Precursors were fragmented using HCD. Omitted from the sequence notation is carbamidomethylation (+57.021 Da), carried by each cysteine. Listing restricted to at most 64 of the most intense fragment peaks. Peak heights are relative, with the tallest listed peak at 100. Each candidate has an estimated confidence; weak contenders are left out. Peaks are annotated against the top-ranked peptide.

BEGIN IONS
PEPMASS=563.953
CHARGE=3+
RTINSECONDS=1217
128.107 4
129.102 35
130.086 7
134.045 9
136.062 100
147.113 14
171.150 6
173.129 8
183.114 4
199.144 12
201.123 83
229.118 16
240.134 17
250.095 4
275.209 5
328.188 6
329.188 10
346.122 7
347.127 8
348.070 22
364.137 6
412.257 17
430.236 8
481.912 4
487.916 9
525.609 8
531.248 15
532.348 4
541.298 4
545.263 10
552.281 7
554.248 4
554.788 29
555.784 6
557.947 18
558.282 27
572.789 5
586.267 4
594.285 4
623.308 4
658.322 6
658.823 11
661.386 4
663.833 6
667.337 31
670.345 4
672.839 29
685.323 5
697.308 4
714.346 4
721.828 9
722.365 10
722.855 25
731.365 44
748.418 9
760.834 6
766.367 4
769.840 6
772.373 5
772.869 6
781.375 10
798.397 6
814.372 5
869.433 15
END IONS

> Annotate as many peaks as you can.
129.102 is y1-H2O, 130.086 is y1-NH3, 147.113 is y1, 201.123 is a2, 229.118 is b2, 275.209 is y2, 329.188 is a3, 346.122 is SEE internal, 430.236 is y7-NH3++, 487.916 is y12+++, 525.609 is y13+++, 532.348 is y4, 552.281 is b5-H2O, 557.947 is parent-H2O+++, 558.282 is parent-NH3+++, 658.322 is y11-H2O++, 658.823 is y11-NH3++, 661.386 is y5, 667.337 is y11++, 685.323 is b6, 722.365 is y12-H2O++, 722.855 is y12-NH3++, 731.365 is y12++, 748.418 is y6, 772.373 is b13++, 772.869 is b13++ 13C, 814.372 is b7

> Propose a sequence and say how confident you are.
DLQGRDEQSEEKKK
Assignment confidence: confident
Probably co-isolated: EKAQEEPPAK (2+), giving 412.257 is y4, 541.298 is y5, 670.345 is y6, 798.397 is y7, 869.433 is y8